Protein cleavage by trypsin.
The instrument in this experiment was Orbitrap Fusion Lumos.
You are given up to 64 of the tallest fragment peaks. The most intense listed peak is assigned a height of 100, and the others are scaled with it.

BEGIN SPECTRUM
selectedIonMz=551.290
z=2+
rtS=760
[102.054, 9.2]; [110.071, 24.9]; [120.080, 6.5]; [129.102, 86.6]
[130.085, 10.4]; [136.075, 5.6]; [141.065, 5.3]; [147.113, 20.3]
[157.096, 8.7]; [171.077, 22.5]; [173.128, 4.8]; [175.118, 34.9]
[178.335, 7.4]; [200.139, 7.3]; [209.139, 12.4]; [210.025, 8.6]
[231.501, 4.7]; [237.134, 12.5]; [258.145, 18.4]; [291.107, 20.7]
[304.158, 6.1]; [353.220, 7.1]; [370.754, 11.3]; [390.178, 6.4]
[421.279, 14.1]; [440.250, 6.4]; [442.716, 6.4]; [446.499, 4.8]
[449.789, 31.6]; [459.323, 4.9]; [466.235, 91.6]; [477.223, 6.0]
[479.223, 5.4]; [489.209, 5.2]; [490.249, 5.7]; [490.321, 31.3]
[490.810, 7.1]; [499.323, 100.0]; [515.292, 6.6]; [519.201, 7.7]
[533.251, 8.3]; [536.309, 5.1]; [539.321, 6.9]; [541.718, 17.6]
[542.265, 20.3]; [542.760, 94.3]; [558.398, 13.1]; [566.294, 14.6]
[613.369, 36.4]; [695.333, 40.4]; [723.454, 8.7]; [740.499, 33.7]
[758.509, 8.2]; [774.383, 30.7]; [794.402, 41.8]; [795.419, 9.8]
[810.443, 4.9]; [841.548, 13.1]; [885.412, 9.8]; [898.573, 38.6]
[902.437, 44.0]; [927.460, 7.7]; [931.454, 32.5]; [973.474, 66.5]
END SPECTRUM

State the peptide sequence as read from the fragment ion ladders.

The precursor m/z of 551.290 at charge 2+ translates to a neutral mass of 1100.565 Da.

Starting from water plus a proton (19.018), the y series reads from the C-terminus:
y1 175.118: +156.100 = R
y2 304.158: +129.040 = E
y ion 613.369: +309.211 = an open gap
y ion 774.383: +161.014 = C(+58.01)
y ion 902.437: +128.054 = Q
y ion 973.474: +71.037 = A
Between the last y ion and the whole peptide (MH+): 128.10 = K

b series, read from the N-terminus, starting from a proton (1.007):
b2 200.139: +199.132 = possibly A + K
b4 489.209: +289.070 = possibly C(+58.01) + Q
b ion 927.460: +438.251 = an open gap
Subtract the last b ion from the whole peptide (MH+, less water): 156.10 = R

So far the sequence reads KAQC(+58.01)(309.211 Da)ER, with masses in place of the unread parts.

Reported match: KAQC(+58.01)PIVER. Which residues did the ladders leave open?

- PIV: calculated 309.205, observed 309.211
Calculated mass 1100.565 Da; observed 1100.565 Da.

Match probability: 99%
Fragment annotation: 102.054 (immonium E), 175.118 (y1), 200.139 (b2), 304.158 (y2), 442.716 (y7-H2O²⁺), 489.209 (b4), 613.369 (y5), 774.383 (y6), 885.412 (y7-NH3), 902.437 (y7), 927.460 (b8), 973.474 (y8)